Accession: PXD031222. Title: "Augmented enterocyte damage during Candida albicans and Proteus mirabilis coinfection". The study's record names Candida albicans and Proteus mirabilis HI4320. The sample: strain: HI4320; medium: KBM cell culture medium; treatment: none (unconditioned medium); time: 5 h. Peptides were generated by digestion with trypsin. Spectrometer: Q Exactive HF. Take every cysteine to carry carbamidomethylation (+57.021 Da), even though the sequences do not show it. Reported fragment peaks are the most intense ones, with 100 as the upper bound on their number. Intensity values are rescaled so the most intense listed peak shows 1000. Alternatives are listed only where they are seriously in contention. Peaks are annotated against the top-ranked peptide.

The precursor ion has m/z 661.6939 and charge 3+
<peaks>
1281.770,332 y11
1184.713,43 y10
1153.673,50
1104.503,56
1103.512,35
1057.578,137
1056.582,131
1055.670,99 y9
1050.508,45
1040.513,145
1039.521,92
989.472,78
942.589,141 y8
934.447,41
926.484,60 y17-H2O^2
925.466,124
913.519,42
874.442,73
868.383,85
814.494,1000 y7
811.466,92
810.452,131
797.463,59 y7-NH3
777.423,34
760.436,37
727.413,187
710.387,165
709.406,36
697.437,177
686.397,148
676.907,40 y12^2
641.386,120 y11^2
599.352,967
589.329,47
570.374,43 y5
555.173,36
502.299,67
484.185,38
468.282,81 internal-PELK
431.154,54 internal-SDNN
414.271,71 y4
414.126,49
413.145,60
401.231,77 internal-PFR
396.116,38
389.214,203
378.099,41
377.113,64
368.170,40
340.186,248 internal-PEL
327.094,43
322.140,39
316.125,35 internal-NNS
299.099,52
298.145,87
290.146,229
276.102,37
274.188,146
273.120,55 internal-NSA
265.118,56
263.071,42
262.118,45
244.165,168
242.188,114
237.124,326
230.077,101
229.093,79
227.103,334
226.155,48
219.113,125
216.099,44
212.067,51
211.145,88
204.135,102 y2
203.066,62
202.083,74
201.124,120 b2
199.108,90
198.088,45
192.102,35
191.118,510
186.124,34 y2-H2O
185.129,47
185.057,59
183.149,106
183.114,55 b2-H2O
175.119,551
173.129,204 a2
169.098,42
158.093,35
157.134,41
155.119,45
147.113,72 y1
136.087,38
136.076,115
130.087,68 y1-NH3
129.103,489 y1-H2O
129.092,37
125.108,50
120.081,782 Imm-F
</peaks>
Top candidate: LSDNNSAPELKPFRPLGK 99%
Modifications: none | Monoisotopic mass: 1982.0585 Da | Precursor error: +0.7 ppm | Bonds covered: 11 of 17 | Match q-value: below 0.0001 | From protein: Peroxidase (PMI1836, B4EZS4) | Residues: 67-84 | Organism: Proteus mirabilis | Observed mass: 1982.060 Da | Residues the ladder does not order: L1-S2, D3-S6, P12-F13, P15-L16
Further peaks fit a co-eluting peptide: AFNDM[Oxidation]QPIVDR (2+), giving 175.119 -> y1; 219.113 -> b2; 290.146 -> y2; 389.214 -> y3; 502.299 -> y4; 599.352 -> y5; 727.413 -> y6; 874.442 -> y7; 989.472 -> y8; 1103.512 -> y9